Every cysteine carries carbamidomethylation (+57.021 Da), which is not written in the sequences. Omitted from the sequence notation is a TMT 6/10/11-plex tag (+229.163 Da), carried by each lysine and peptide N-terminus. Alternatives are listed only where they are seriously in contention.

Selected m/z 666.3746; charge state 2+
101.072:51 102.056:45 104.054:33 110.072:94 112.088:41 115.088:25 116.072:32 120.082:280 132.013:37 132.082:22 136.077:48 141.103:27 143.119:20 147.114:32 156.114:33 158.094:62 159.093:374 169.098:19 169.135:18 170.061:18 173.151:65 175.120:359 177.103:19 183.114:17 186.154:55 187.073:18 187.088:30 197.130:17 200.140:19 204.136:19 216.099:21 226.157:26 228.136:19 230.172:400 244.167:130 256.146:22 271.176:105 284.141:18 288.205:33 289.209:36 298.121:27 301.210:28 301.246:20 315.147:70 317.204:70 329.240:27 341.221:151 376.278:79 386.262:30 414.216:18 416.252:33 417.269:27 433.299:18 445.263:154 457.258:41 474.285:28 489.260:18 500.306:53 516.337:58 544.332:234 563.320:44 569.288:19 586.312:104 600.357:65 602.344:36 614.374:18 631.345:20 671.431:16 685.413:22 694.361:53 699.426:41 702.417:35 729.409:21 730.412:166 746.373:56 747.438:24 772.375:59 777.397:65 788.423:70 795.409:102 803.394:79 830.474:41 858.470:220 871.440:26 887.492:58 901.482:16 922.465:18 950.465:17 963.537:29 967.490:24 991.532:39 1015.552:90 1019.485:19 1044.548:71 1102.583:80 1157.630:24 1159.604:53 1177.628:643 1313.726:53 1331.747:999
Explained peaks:
y1 175.120
y2 288.205
y3 474.285
y4 602.344
y5 788.423
y6 887.492
y7 1015.552
b1 317.204
b2 445.263
b3 544.332
b4 730.412
b5 858.470
b6 1044.548
b7 1157.630
y1-NH3 158.094
y2-NH3 271.176
y3-NH3 457.258
a1 289.209
a2 417.269
a3 516.337
a4 702.417
a5 830.474
parent 1331.747
int(QVW) 414.216
immonium Q 101.072
immonium R-NH3 112.088
immonium W 159.093
intact tag 230.172
Likeliest peptide: SQVWQWIR, probability 0.99
Modifications: only the fixed ones | Chemical formula: C60[13C]4H95N16[15N]O14 | Monoisotopic mass: 1330.7349 Da | Mass error: -0.2 ppm | Cleavages seen: 7 of 7 | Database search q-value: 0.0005 | Source protein: Malate synthase (aceB, Q0K9K7) | Position in protein: 454-461 | Organism: Cupriavidus necator | Stretches of unproven order: none

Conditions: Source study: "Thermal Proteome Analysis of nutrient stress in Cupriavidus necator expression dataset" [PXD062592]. The analysed material came from Cupriavidus necator H16. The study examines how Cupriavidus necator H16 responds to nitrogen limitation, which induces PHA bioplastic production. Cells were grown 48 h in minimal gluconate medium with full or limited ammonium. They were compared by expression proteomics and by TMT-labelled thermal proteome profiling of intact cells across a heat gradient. Peptides were produced with trypsin as the protease. The instrument in this experiment was Q Exactive. The software merged each recognised isotope cluster into one peak at charge 1.